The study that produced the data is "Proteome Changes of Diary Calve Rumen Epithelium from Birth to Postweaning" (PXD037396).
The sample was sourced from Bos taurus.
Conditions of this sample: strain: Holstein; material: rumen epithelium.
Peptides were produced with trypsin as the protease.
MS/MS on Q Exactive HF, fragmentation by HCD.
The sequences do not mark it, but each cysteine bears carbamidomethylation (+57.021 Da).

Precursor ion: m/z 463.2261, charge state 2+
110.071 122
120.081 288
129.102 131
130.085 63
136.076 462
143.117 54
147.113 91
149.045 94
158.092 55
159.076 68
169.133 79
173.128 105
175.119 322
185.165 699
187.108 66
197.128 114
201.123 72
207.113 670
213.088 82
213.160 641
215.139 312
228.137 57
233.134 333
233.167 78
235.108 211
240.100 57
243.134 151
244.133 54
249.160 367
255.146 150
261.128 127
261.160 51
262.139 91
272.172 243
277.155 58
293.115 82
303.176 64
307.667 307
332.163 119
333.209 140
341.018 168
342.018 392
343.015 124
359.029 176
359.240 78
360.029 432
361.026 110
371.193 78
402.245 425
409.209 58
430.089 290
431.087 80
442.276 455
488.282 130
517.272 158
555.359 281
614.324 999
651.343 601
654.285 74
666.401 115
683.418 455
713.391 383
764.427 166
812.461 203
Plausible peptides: {"ASLNMFN[Deamidated]K": 0.70, "something unlisted": 0.30}
Neutral mass: 924.438 Da
Identified fragments:
* 120.081 = immonium F
* 129.102 = y1-H2O
* 130.085 = y1-NH3
* 147.113 = y1
* 159.076 = b2
* 262.139 = y2
* 409.209 = y3
* 654.285 = y5